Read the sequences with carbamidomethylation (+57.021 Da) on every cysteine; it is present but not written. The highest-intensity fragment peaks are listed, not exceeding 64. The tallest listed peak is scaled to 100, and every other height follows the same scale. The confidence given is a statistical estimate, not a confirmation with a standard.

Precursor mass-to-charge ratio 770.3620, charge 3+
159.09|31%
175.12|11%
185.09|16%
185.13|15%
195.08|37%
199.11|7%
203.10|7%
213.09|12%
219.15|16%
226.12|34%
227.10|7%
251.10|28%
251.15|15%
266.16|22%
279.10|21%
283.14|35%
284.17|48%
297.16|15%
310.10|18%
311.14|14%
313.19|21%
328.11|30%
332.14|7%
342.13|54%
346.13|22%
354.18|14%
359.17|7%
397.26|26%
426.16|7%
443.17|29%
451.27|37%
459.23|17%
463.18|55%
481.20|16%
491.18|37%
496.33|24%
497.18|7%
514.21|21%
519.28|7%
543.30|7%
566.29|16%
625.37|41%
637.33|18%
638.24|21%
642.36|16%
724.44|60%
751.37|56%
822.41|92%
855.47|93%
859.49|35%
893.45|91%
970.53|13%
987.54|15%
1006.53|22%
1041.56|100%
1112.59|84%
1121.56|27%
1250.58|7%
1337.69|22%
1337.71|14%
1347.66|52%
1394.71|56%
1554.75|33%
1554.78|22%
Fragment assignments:
  284.17 y2+
  397.26 y3+
  496.33 y4+
  625.37 y5+
  313.19 y5++
  724.44 y6+
  855.47 y7+
  1041.56 y8+
  1112.59 y9+
  1337.71 y11+
  1394.71 y12+
  1554.75 y13+
  346.13 b3+
  266.16 y2-H2O+
  213.09 b2-H2O+
  328.11 b3-H2O+
  491.18 b4-H2O+
  638.24 b5-H2O+
  203.10 a2+
  226.12 internal-PQ
  251.10 internal-DY-CO
  251.15 internal-LH
  279.10 internal-DY
  283.14 internal-GPQ
  297.16 internal-PQA
  311.14 internal-YF
  354.18 internal-GPQA
  426.16 internal-DYF
  443.17 internal-CGPQ
  459.23 internal-MVEV
  159.09 imm W
Plausible peptides:
* ETDYFVCGPQAWMVEVLHK: 99%
Molecular formula: C105H153N25O30S2; Theoretical neutral mass: 2308.0657 Da; Precursor mass error: -0.6 ppm; Share of listed intensity explained: 54%; Bonds covered: 12 of 18; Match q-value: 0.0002; Order not fixed by the main ion series: E1-D3, Y4-V6, P9-Q10, H18-K19

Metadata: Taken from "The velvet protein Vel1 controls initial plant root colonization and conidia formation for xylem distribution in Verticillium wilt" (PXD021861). Sample: Verticillium dahliae JR2. Conditions of this sample: strain: JR2; material: mycelium; medium: potato dextrose medium; time: 72 h growth; extract: GFP-Trap affinity pull-down. Enzyme used for proteolysis: trypsin. Analysis was carried out on Q Exactive HF. Charge deconvolution was applied to those fragments whose charge was readable.